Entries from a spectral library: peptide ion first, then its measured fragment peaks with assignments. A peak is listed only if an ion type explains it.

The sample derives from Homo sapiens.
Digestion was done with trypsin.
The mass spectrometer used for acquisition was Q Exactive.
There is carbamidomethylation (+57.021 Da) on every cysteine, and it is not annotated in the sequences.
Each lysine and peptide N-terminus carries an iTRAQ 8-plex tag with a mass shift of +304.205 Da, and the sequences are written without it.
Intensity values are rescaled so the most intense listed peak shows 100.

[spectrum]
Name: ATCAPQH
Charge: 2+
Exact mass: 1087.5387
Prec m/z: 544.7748
110.072[95] immonium H,
156.077[100] y1,
267.108[13] y2-NH3,
376.246[26] b1,
381.191[20] y3,
637.324[25] b3,
680.368[6] a4,
708.357[27] b4
Chance of being right: 0.85